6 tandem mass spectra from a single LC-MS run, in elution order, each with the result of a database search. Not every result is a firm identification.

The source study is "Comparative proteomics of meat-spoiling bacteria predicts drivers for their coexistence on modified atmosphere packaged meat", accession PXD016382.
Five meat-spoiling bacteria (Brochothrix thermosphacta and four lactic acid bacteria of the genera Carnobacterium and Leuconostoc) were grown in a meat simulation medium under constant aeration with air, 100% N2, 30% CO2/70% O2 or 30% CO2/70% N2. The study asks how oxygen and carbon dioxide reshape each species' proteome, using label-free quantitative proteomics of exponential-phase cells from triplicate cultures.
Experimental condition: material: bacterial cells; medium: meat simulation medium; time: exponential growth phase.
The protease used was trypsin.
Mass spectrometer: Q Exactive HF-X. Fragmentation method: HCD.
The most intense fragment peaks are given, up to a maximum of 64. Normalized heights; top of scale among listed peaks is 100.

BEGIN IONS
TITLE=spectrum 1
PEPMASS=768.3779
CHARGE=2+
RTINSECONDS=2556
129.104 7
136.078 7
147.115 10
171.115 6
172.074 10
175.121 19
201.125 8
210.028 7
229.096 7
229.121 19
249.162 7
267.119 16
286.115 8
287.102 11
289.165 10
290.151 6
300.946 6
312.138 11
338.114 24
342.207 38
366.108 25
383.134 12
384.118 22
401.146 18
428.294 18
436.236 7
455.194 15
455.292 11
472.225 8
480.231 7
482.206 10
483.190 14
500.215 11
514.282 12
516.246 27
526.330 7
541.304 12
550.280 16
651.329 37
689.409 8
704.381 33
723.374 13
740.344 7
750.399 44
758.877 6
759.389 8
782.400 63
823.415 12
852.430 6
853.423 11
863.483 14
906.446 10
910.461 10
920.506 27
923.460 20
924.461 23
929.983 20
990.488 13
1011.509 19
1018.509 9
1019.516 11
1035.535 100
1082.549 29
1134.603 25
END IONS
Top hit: GGNGDVNGIVTDFNR via the M+1 peak
Reliability: almost certain, 99%
Elemental formula: C63H99N21O24
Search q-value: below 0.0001
Precursor neutral mass: 1534.741 Da (M+1 peak)
Assignments: 175.12 (y1) | 229.10 (b3) | 286.12 (b4) | 287.10 (int. NGD) | 289.17 (y2) | 383.13 (b5-H2O) | 384.12 (b5-NH3) | 401.15 (b5) | 436.24 (y3) | 472.23 (a6) | 482.21 (b6-H2O) | 483.19 (b6-NH3) | 500.22 (b6) | 758.88 (p-H2O²⁺) | 1018.51 (y9-NH3) | 1019.52 (y9-NH3 iso1) | 1035.54 (y9) | 1134.60 (y10)

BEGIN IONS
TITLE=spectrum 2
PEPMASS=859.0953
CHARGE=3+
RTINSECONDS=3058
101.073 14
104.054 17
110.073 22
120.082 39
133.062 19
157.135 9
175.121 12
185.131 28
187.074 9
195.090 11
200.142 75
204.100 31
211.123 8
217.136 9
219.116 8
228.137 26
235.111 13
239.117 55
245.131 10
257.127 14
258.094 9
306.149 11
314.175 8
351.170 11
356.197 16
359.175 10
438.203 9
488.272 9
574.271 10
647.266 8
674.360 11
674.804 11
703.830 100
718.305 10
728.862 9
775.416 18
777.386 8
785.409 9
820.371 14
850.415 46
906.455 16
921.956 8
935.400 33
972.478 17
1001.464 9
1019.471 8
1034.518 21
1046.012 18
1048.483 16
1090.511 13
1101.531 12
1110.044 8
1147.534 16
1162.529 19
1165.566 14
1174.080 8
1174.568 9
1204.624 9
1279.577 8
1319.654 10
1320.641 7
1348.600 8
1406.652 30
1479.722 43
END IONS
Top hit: NIQQFTSADIHDAVQMTSVNQAR via the M+1 peak
Reliability: almost certain, 99%
Elemental formula: C107H172N34O38S
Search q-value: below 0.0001
Protein match: N-acetylglucosamine-6-phosphate deacetylase (nagA, A0AB35G2M3)
Location: 317-339
Precursor neutral mass: 2574.264 Da (M+1 peak)
Assignments: 101.07 (immonium Q) | 104.05 (immonium M) | 110.07 (immonium H) | 120.08 (immonium F) | 175.12 (y1) | 200.14 (a2) | 228.14 (b2) | 356.20 (b3) | 674.36 (y6) | 728.86 (y13²⁺) | 775.42 (y7) | 785.41 (y14²⁺) | 906.46 (y8) | 921.96 (y17²⁺) | 972.48 (y18²⁺) | 1034.52 (y9) | 1046.01 (y19²⁺) | 1101.53 (b10-NH3) | 1110.04 (y20²⁺) | 1165.57 (y21-NH3²⁺) | 1174.08 (y21²⁺) | 1204.62 (y11) | 1319.65 (y12)

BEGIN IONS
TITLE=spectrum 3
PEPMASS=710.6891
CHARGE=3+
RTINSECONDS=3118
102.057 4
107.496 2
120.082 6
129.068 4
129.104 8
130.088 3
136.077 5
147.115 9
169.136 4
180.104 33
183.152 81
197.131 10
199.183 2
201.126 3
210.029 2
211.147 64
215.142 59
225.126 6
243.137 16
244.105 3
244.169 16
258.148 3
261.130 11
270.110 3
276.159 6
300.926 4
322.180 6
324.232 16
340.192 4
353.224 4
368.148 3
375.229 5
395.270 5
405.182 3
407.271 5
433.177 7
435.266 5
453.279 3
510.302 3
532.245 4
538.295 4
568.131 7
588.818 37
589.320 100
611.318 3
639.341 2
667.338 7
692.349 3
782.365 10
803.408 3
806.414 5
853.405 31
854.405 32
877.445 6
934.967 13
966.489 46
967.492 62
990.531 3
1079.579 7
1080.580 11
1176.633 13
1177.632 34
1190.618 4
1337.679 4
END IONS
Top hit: IM[+15.9949]PDGYVFAELASNTDNKK via the M+1 peak
Reliability: highly likely, 90%
Elemental formula: C93H145N23O32S
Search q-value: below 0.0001
Precursor neutral mass: 2129.045 Da (M+1 peak)
Assignments: 102.06 (immonium E) | 120.08 (immonium F) | 129.10 (y1-H2O) | 130.09 (y1-NH3) | 136.08 (immonium Y) | 147.12 (y1) | 197.13 (b2-CH4SO) | 261.13 (b2) | 806.41 (y7) | 877.45 (y8) | 934.97 (y17²⁺) | 990.53 (y9) | 1190.62 (y11) | 1337.68 (y12)

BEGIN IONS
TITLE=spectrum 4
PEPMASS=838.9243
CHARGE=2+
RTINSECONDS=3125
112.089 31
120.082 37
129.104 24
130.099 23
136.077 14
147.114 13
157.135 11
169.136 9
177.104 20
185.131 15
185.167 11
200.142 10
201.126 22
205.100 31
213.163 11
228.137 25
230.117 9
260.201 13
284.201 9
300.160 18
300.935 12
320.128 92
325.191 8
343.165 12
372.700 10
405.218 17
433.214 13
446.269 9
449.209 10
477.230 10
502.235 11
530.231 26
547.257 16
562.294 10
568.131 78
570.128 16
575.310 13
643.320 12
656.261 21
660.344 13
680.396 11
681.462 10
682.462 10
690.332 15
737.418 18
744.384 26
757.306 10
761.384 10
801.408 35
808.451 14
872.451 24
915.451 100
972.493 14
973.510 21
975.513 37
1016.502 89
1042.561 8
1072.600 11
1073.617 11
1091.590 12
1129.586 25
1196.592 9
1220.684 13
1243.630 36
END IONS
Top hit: GFDINITPQDEADLK via the M+1 peak
Reliability: almost certain, 99%
Elemental formula: C73H114N18O27
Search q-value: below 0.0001
Precursor neutral mass: 1675.834 Da (M+1 peak)
Assignments: 120.08 (immonium F) | 129.10 (y1-H2O) | 147.11 (y1) | 177.10 (a2) | 200.14 (int. IN-CO) | 205.10 (b2) | 228.14 (int. IN) | 260.20 (y2) | 300.16 (int. ADL) | 320.13 (b3) | 343.17 (int. DIN) | 405.22 (a4) | 433.21 (b4) | 446.27 (y4) | 530.23 (b5-NH3) | 547.26 (b5) | 575.31 (y5) | 643.32 (b6-NH3) | 656.26 (int. PQDEAD) | 660.34 (b6) | 690.33 (y6) | 761.38 (b7) | 915.45 (y8) | 1016.50 (y9) | 1129.59 (y10) | 1243.63 (y11)

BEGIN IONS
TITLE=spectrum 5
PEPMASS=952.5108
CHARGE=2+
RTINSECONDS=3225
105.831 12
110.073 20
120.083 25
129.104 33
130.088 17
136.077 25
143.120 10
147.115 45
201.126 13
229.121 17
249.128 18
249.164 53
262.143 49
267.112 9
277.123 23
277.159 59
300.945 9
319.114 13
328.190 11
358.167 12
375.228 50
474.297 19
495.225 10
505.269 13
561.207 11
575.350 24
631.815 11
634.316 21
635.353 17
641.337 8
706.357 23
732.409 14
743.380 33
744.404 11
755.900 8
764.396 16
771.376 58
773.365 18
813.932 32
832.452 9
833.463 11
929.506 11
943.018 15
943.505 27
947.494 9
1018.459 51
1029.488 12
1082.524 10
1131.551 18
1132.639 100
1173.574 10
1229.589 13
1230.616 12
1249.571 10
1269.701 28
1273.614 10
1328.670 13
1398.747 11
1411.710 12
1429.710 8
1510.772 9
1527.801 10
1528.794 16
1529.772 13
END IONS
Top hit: YIVEEHPDVFVTVLDK via the M+1 peak
Reliability: almost certain, 99%
Elemental formula: C89H135N19O27
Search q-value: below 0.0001
Precursor neutral mass: 1903.007 Da (M+1 peak)
Assignments: 110.07 (immonium H) | 120.08 (immonium F) | 129.10 (y1-H2O) | 130.09 (y1-NH3) | 136.08 (immonium Y) | 147.12 (y1) | 201.13 (int. VT) | 229.12 (int. VE) | 249.16 (a2) | 262.14 (y2) | 267.11 (int. EH) | 277.16 (b2) | 328.19 (int. VLD) | 358.17 (int. VEE) | 375.23 (y3) | 474.30 (y4) | 495.23 (int. VEEH) | 505.27 (b4) | 575.35 (y5) | 634.32 (b5) | 635.35 (y11²⁺) | 706.36 (b12-H2O²⁺) | 743.38 (a6) | 764.40 (y13²⁺) | 771.38 (b6) | 813.93 (y14²⁺) | 1082.52 (b9) | 1132.64 (y10) | 1229.59 (b10) | 1269.70 (y11) | 1328.67 (b11) | 1398.75 (y12) | 1411.71 (b12-H2O) | 1429.71 (b12) | 1510.77 (b13-H2O) | 1527.80 (y13) | 1528.79 (b13)

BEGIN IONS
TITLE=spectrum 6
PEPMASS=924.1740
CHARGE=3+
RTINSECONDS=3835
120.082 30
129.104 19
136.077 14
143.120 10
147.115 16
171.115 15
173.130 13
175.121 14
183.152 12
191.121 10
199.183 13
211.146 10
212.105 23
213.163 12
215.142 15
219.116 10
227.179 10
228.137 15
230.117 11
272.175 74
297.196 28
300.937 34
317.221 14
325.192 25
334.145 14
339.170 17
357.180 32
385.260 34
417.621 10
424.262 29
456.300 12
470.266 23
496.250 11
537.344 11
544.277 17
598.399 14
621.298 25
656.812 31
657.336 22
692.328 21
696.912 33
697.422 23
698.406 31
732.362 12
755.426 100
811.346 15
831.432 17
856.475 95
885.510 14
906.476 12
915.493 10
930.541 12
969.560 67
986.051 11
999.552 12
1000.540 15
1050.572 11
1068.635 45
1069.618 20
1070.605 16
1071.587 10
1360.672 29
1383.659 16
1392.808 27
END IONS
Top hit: AFDPLSTVNGLNM[+15.9949]PGGIVLTGGNAALPR via the M+2 peak
Reliability: more likely than not, 65%
Runners-up: AFDPLSTVN[+0.9840]GLNM[+15.9949]PGGIVLTGGNAALPR via the M+1 peak (less likely, 20%)
The 1 Da shift has two readings: isotope or deamidation.
Precursor neutral mass: 2769.500 Da (M+2 peak)
Assignments (best match): 120.08 (immonium F) | 143.12 (int. GL-CO) | 171.12 (int. GL) | 175.12 (y1) | 183.15 (int. PL-CO) | 191.12 (a2) | 211.15 (int. PL) | 212.11 (int. PGG) | 213.16 (int. IV) | 215.14 (int. LT) | 219.12 (b2) | 228.14 (int. LN) | 272.18 (y2) | 325.19 (int. PGGI) | 334.15 (b3) | 385.26 (y3) | 424.26 (int. PGGIV) | 456.30 (y4) | 537.34 (int. PGGIVL) | 544.28 (b5) | 696.91 (y15²⁺) | 698.41 (y7) | 732.36 (b7) | 755.43 (y8) | 831.43 (b8) | 856.48 (y9) | 969.56 (y10) | 1068.64 (y11) | 1392.81 (y15)